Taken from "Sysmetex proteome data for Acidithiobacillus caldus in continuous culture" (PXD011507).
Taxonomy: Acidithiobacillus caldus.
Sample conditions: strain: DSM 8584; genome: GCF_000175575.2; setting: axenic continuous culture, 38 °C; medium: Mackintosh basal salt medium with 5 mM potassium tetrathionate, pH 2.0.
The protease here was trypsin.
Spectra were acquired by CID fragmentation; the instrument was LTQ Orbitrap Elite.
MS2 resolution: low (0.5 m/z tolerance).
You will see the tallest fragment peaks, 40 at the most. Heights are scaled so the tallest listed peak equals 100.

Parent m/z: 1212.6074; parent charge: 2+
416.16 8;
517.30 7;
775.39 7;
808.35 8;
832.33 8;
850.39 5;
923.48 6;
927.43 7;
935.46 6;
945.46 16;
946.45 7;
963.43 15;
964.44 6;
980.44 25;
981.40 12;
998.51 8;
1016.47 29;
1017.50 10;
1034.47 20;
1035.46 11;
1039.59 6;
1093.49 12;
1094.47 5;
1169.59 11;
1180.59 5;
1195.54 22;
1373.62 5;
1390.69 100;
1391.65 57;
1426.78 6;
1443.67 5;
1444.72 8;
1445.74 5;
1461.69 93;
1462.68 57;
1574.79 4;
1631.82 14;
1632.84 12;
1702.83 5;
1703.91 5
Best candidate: TFVTGTDAGIAPSLLGDYQTPDGK (strong, 90%)
Mods: none | Calculated mass: 2423.1856 Da | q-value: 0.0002 | Protein's organism: Acidithiobacillus caldus | Order not fixed by the main ion series: T1-D7, P12-L14, Y18-Q19, P21-K24
Labelled peaks: {"416.16": "y4+", "517.30": "y5+", "775.39": "b8-H2O+", "808.35": "y7+", "832.33": "b9-H2O+", "850.39": "b9+", "923.48": "y8+", "935.46": "a10+", "945.46": "b10-H2O+", "963.43": "b10+", "964.44": "b10+ isotope", "980.44": "y9+", "981.40": "y9+ isotope", "1016.47": "b11-H2O+", "1017.50": "b11-H2O+ isotope", "1034.47": "b11+", "1035.46": "b11+ isotope", "1093.49": "y10+", "1094.47": "y10+ isotope", "1373.62": "y13-NH3+", "1390.69": "y13+", "1391.65": "y13+ isotope", "1426.78": "b15-H2O+", "1443.67": "y14-H2O+", "1444.72": "b15+", "1445.74": "b15+ isotope", "1461.69": "y14+", "1462.68": "y14+ isotope", "1574.79": "y15+", "1631.82": "y16+", "1632.84": "y16+ isotope", "1702.83": "y17+", "1703.91": "y17+ isotope"}